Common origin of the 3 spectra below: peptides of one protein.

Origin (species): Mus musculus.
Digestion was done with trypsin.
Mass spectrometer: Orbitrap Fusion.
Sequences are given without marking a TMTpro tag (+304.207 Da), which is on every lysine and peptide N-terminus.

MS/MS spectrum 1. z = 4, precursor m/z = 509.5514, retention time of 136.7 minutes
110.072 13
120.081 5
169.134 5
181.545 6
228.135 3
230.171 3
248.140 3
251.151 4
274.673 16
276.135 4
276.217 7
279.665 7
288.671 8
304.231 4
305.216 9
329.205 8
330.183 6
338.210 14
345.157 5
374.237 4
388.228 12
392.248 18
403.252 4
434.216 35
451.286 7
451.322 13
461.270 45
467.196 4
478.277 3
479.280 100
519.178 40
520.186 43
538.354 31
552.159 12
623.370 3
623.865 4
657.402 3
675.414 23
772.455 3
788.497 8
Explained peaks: 451.322 [y1 +K], 538.354 [y2 +S], 675.414 [y3 +H], 338.210 [y3²⁺], 788.497 [y4 +L], 392.248 [b1 +S], 479.280 [b2 +S], 772.455 [b5 +PPV], 657.402 [y3-H2O], 329.205 [y3-H2O²⁺], 623.370 [y8-H2O²⁺], 623.865 [y8-NH3²⁺], 461.270 [b2-H2O], 228.135 [internal-VQ], 248.140 [internal-QF-CO], 251.151 [internal-LH], 276.135 [internal-QF], 110.072 [H immonium], 120.081 [F immonium], 305.216 [whole tag]
Ranked matches:
- SSPPVQFSLLHSK (high, 99%)

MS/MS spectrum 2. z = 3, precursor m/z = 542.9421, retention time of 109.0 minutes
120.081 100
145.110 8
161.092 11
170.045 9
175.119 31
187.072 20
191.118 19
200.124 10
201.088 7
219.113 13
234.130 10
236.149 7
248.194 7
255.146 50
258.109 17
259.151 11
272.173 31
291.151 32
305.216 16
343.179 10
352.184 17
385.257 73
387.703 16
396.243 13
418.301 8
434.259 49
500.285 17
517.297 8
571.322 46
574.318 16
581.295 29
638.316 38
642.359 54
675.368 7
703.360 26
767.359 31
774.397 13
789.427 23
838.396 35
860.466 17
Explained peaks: 175.119 [y1 +R], 272.173 [y2 +P], 385.257 [y3 +I], 500.285 [y4 +D], 571.322 [y5 +A], 642.359 [y6 +A], 789.427 [y7 +F], 860.466 [y8 +A], 434.259 [b1 +E], 581.295 [b2 +M[Oxidation]], 638.316 [b3 +G], 767.359 [b4 +E], 838.396 [b5 +A], 255.146 [y2-NH3], 517.297 [b2-CH4SO], 574.318 [b3-CH4SO], 703.360 [b4-CH4SO], 774.397 [b5-CH4SO], 187.072 [internal-GE], 191.118 [internal-AF-CO], 201.088 [internal-EA], 219.113 [internal-AF], 258.109 [internal-GEA], 120.081 [F immonium], 305.216 [whole tag]
Ranked matches:
- EM[Oxidation]GEAFAADIPR (high, 99%)

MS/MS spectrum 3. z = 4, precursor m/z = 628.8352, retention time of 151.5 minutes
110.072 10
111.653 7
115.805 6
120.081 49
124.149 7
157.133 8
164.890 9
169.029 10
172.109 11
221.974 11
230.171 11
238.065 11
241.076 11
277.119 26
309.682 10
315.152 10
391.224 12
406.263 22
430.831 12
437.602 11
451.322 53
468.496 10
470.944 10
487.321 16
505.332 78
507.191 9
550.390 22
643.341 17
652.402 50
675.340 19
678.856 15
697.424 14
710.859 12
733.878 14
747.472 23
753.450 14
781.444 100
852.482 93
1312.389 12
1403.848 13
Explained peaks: 451.322 [y1 +K], 550.390 [y2 +V], 697.424 [y3 +M[Oxidation]], 406.263 [b1 +T], 505.332 [b2 +V], 652.402 [b3 +F], 781.444 [b4 +E], 852.482 [b5 +A], 747.472 [y4-CH4SO], 487.321 [b2-H2O], 753.450 [a4], 241.076 [internal-CH], 277.119 [internal-FE], 110.072 [H immonium], 120.081 [F immonium]
Ranked matches:
- TVFEALQAPACHENM[Oxidation]VK (high, 99%)

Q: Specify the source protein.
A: AP-2 complex subunit alpha-1 (Ap2a1, P17426).

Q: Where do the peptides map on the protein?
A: EMGEAFAADIPR (142-153), TVFEALQAPACHENMVK (482-498), SSPPVQFSLLHSK (517-529).

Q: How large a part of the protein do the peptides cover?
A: 4% of the sequence (42 out of 977 residues).